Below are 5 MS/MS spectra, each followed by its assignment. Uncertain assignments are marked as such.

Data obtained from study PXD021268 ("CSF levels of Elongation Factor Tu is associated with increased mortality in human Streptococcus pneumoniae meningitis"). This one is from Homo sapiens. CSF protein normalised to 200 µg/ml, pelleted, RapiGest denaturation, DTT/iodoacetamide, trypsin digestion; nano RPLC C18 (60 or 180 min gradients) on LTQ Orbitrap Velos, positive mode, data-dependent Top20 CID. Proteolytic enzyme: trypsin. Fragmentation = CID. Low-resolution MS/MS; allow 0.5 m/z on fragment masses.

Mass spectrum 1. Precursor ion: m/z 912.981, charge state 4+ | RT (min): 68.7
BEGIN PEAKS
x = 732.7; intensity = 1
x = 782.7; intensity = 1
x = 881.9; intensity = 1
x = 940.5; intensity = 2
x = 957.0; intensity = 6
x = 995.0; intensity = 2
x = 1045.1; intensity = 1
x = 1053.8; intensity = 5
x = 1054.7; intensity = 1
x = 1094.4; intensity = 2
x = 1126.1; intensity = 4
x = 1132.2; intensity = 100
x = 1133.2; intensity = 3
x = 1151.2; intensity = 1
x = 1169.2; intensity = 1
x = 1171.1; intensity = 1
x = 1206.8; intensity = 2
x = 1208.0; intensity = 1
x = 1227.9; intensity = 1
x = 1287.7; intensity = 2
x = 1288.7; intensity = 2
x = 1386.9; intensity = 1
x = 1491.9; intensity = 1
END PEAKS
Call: not identified
Precursor neutral mass: 3647.895 Da

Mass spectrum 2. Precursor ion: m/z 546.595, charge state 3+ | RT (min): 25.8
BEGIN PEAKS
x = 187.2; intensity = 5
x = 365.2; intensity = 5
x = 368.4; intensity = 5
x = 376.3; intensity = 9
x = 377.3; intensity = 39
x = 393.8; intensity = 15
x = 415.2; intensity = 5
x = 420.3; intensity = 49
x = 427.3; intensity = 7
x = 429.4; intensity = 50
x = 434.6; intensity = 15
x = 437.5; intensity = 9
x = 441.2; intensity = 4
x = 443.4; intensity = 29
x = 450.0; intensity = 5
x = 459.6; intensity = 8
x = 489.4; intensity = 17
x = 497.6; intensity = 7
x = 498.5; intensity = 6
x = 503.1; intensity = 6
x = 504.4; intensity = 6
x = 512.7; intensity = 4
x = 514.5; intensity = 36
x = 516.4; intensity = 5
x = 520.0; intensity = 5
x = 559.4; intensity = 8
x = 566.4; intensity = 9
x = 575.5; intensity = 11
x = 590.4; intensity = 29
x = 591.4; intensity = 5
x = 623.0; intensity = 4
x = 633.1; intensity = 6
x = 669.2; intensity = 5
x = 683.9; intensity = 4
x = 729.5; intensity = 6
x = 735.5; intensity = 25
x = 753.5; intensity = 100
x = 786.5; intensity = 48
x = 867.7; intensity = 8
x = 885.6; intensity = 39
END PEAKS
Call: [Carbamidomethyl]-LRTEGDGVYTLNDK [0.45]; or LRTE[Carbamidomethyl]GDGVYTLNDK [0.20]; or LRTEGD[Carbamidomethyl]GVYTLNDK [0.05]
Precursor neutral mass: 1636.763 Da
Identified fragments (first sequence): 376.3: y3; 377.3: y6++; 393.8: b7++; 434.6: b8-H2O++; 443.4: b8++; 489.4: y4; 566.4: b10-H2O++; 575.5: b10++; 590.4: y5; 591.4: y5 M+1; 623.0: b11-H2O++; 729.5: b6; 735.5: y6-H2O; 753.5: y6; 786.5: b7; 885.6: b8

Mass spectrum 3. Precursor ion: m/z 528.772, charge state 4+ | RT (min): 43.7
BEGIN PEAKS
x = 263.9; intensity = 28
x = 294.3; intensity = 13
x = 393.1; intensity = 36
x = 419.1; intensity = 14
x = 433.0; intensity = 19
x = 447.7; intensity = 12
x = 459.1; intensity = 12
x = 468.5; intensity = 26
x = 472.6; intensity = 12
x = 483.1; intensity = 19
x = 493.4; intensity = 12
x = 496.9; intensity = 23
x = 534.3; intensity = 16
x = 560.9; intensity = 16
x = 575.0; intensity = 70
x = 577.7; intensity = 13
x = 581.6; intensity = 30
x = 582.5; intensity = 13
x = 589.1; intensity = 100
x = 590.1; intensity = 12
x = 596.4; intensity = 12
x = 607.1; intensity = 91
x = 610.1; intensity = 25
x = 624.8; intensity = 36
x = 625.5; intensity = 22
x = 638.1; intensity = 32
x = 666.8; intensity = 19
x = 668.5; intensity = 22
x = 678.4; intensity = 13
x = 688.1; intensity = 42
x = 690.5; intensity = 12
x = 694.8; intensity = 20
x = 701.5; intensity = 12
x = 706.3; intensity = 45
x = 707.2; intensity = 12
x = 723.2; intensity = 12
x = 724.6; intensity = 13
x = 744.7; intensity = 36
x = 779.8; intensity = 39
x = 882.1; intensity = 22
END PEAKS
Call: RHPYFYAPE[Carbamidomethyl]LLFFAKR [0.65]
Precursor neutral mass: 2111.059 Da
Identified fragments: 294.3: b2; 433.0: b6++; 468.5: b7++; 575.0: y13+++; 589.1: y9++; 607.1: y14+++; 610.1: b9++; 624.8: y10++; 666.8: b10++; 668.5: y5; 701.5: b5; 706.3: y11++; 723.2: b11++; 779.8: y12++

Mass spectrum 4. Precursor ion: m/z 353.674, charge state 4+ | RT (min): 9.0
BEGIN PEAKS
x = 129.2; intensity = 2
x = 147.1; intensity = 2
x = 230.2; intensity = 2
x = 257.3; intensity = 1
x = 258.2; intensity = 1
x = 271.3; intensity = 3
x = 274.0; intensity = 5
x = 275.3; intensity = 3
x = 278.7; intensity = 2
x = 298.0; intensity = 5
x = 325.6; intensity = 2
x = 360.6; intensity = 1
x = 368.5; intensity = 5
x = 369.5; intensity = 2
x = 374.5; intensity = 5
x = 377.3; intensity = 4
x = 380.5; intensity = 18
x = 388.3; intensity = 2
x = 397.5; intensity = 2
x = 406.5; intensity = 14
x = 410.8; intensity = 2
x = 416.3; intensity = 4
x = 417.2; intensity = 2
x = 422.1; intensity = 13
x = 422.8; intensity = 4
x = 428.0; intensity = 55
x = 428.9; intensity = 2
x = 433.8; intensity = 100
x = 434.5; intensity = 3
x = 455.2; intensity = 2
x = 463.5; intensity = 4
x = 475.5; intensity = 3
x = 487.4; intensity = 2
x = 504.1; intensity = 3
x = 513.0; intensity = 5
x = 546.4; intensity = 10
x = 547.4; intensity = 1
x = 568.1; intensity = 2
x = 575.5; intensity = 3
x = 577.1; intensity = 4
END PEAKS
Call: EEISSM[Oxidation]VLTKMK [0.45]; or EEISSMVLTKM[Oxidation]K [0.35]
Precursor neutral mass: 1410.667 Da
Identified fragments (first sequence): 129.2: y1-H2O; 406.5: y3; 433.8: y7++; 546.4: b5; 547.4: b5 M+1

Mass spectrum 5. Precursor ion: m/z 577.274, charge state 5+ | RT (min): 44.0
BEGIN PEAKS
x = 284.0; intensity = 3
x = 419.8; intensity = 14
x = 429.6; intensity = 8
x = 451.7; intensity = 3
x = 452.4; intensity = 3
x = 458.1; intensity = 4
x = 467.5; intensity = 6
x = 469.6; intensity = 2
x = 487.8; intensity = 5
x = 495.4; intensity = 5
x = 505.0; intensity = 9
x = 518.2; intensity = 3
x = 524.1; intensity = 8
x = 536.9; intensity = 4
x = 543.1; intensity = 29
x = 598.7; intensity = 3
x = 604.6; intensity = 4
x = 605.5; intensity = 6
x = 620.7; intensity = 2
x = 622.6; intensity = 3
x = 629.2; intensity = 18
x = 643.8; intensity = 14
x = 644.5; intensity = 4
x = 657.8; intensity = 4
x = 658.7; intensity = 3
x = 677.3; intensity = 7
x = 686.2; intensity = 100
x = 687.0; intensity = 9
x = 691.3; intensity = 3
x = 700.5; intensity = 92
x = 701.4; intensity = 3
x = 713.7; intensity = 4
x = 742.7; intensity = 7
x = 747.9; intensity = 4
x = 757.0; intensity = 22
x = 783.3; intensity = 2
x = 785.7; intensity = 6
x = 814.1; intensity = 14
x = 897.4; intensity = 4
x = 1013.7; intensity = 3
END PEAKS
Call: THTC[Carbamidomethyl]PPC[Carbamidomethyl]PAPELLGGPSVFLFPPKPK + a potassium ion in place of a proton (+37.956 Da) (site open) [0.90]
Precursor neutral mass: 2881.334 Da
Identified fragments: 536.9: y9++; 629.2: y11++; 643.8: b11++; 686.2: y13++; 700.5: b12++; 757.0: b13++; 814.1: b15++